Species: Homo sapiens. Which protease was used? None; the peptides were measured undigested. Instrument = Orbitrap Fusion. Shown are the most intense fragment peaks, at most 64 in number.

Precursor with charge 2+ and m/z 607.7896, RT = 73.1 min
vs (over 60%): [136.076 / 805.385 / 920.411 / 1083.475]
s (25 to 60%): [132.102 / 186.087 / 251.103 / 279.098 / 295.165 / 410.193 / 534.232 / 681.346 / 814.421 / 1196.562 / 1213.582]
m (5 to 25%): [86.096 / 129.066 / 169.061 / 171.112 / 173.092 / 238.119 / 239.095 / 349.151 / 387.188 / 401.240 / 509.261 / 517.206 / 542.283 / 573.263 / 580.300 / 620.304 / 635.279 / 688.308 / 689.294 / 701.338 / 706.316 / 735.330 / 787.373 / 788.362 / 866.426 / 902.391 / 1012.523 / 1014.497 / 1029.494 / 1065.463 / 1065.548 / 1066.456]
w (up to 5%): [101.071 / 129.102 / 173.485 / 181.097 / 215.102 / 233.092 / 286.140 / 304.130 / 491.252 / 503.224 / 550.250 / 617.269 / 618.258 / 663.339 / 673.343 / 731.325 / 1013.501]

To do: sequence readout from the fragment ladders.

The 2+ precursor at m/z 607.7896 corresponds to a neutral mass of 1213.565 Da.

y series read C-terminus first; origin at water plus a proton (19.018):
y1 132.102: +113.084 = L/I
y2 295.165: +163.063 = Y
y3 410.193: +115.028 = D
y4 509.261: +99.068 = V
y5 580.300: +71.039 = A
y6 681.346: +101.046 = T
y8 866.426: +185.080 = a gap that may be A + N, or G + Q (this step gives no order)
y9 1029.494: +163.068 = Y
The gap from the last y ion to the whole peptide (MH+) is 185.08, which corresponds to a gap that may be A + N, or G + Q (this step gives no order)

b series, N-terminal end first, starting from the mass of a proton (1.007):
b2 186.087: +185.080 = a gap that may be A + N, or G + Q (this step gives no order)
b3 349.151: +163.064 = Y
b5 534.232: +185.081 = a gap that may be A + N, or G + Q (this step gives no order)
b6 635.279: +101.047 = T
b7 706.316: +71.037 = A
b8 805.385: +99.069 = V
b9 920.411: +115.026 = D
b10 1083.475: +163.064 = Y
Final b -> MH+ less water: 113.09 = L/I

So far the sequence reads [185.080]Y[185.081]TAVDYL, with masses in place of the unread parts. Read L as L or I.

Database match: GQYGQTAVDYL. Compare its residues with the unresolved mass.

GQ accounts for the 185.080 gap (calc. 185.080).
GQ accounts for the 185.081 gap (calc. 185.080).
Total: 1213.562 Da calculated, 1213.565 Da from the precursor.

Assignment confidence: 0.99
Ions assigned: 132.102 [y1 +L], 295.165 [y2 +Y], 410.193 [y3 +D], 509.261 [y4 +V], 580.300 [y5 +A], 681.346 [y6 +T], 866.426 [y8 +GQ], 1029.494 [y9 +Y], 186.087 [b2 +GQ], 349.151 [b3 +Y], 534.232 [b5 +GQ], 635.279 [b6 +T], 706.316 [b7 +A], 805.385 [b8 +V], 920.411 [b9 +D], 1083.475 [b10 +Y], 491.252 [y4-18], 663.339 [y6-18], 169.061 [b2-17], 517.206 [b5-17], 617.269 [b6-18], 618.258 [b6-17], 688.308 [b7-18], 689.294 [b7-17], 787.373 [b8-18], 788.362 [b8-17], 1065.463 [b10-18], 1066.456 [b10-17], 171.112 [int. AV], 173.092 [int. TA], 215.102 [int. VD], 251.103 [int. DY-28], 279.098 [int. DY], 286.140 [int. AVD], 387.188 [int. TAVD], 86.096 [immonium L/I], 101.071 [immonium Q], 136.076 [immonium Y]